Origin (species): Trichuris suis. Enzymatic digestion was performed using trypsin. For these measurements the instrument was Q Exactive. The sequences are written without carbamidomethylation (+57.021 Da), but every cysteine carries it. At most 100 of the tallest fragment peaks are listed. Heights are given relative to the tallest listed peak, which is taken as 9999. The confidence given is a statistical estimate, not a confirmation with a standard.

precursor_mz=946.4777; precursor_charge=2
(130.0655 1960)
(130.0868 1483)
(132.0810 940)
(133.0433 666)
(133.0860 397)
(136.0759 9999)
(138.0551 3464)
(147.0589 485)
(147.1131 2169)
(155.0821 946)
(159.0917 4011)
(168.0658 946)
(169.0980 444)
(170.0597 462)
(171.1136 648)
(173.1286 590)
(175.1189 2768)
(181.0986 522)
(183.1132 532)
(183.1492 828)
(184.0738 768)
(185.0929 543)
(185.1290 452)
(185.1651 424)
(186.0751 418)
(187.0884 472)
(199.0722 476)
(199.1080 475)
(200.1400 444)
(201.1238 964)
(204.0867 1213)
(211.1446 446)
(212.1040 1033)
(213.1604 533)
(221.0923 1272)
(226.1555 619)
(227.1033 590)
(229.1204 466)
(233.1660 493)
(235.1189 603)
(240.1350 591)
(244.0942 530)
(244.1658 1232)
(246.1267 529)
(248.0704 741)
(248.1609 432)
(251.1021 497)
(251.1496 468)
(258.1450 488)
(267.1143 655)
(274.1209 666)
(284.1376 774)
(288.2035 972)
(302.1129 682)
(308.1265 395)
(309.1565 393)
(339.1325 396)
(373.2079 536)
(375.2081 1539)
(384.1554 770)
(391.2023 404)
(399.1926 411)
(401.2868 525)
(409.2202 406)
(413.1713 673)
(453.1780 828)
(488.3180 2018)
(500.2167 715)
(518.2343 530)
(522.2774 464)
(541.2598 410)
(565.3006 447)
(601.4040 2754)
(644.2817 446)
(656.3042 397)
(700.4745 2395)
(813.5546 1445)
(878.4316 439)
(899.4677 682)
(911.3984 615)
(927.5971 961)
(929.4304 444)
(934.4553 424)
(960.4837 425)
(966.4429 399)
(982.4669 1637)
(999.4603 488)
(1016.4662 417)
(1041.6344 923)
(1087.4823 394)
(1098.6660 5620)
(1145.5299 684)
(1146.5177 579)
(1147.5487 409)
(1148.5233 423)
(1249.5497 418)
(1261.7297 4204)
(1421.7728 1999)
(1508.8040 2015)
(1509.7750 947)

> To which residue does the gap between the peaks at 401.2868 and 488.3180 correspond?
Observed 87.0312, residue mass 87.0320, matched to serine (S).

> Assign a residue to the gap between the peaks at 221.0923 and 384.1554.
That is a gap of 163.0631, so it matches tyrosine (Y) (residue mass 163.0633).

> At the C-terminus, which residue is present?
That is arginine (R).

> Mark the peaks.
y1 +R at 175.1189, y2 +L at 288.2035, y3 +L at 401.2868, y4 +S at 488.3180, y5 +L at 601.4040, y6 +V at 700.4745, y7 +L at 813.5546, y8 +N at 927.5971, y9 +N at 1041.6344, y10 +G at 1098.6660, y11 +Y at 1261.7297, y12 +C at 1421.7728, y13 +S at 1508.8040, b2 +YG at 221.0923, b3 +Y at 384.1554, b4-18 at 453.1780, LS-28 internal at 173.1286, LS-18 internal at 183.1132, LV-28 internal at 185.1651, LS internal at 201.1238, LV internal at 213.1604, SC internal at 248.0704, YS internal at 251.1021, GYS internal at 308.1265, imm. C(cam) at 133.0433, imm. Y at 136.0759

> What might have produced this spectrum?
YGYSCYGNNLVLSLLR
Probability: 90%
Competing matches: nothing close

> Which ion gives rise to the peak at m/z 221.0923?
The ion b2 accounts for m/z 221.0923: the first 2 residues (YG), charge 1+.

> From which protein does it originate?
alpha-mannosidase (M513_10446, A0A085LUL6), residues 855 to 870.

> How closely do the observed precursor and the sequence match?
Taking 946.4722 as the calculated m/z, the error equals +5.8 ppm.